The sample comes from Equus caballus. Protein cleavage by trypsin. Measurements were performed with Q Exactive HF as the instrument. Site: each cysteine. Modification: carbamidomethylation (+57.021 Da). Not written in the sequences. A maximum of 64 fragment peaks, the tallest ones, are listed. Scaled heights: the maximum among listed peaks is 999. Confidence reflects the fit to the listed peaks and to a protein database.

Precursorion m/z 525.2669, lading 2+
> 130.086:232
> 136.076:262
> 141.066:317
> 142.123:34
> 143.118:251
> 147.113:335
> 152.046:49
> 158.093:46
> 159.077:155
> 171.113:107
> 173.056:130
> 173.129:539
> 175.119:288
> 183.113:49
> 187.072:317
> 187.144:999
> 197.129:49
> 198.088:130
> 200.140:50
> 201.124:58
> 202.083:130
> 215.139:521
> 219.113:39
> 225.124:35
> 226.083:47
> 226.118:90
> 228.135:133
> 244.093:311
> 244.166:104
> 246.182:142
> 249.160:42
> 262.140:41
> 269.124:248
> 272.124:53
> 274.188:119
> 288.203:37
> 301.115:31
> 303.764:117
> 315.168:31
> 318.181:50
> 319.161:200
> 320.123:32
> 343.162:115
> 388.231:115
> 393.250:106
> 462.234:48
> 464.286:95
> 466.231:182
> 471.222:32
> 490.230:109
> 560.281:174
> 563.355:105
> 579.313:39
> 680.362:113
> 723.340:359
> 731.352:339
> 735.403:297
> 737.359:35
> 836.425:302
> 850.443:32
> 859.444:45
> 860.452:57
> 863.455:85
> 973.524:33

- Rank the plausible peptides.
  1. ADGAGDVAFVK, 99%

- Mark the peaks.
  130.086 is y1-NH3, 147.113 is y1, 159.077 is a2, 187.072 is b2, 226.083 is b3-H2O, 244.093 is b3, 246.182 is y2, 272.124 is int(GDV), 301.115 is int(DGAG), 318.181 is int(VAF), 343.162 is int(AGDV), 393.250 is y3, 464.286 is y4, 563.355 is y5, 735.403 is y7, 863.455 is y9

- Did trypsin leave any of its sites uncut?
  None were missed.